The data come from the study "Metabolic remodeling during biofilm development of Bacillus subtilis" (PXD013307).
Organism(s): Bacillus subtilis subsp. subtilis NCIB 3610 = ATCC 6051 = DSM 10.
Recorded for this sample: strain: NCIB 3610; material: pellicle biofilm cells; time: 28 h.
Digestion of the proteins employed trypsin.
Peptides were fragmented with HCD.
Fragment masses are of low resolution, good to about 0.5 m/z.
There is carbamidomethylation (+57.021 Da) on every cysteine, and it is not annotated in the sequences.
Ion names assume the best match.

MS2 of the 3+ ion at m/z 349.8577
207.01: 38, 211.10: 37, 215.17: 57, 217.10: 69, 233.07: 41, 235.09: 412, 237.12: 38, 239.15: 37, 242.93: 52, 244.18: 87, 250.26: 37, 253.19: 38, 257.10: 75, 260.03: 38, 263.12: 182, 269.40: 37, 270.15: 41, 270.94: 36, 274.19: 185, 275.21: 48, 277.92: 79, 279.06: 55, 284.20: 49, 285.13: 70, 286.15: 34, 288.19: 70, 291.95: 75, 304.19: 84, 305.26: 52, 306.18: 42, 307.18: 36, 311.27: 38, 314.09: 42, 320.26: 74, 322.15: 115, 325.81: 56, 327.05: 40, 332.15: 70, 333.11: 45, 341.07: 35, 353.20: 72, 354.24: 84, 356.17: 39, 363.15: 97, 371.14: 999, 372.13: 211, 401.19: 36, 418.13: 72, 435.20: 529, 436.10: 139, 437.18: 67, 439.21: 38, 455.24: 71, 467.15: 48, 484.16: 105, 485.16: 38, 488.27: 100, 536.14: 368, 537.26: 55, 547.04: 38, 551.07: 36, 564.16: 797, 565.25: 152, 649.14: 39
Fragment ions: 371.14 (y3); 564.16 (b4); 435.20 (b3); 372.13 (y3 iso1); 274.19 (y2); 565.25 (b4 iso1); 436.10 (b3 iso1); 484.16 (y4); 354.24 (y3-NH3); 320.26 (b2); 485.16 (y4 iso1)
Candidates, best first:
* RYDELPVR (prob. 99%)
Mods: none
Explained intensity: 47%
Source protein: Probable 6-phospho-beta-glucosidase (licH, P46320)
Protein's organism: Bacillus subtilis
Observed mass: 1046.551 Da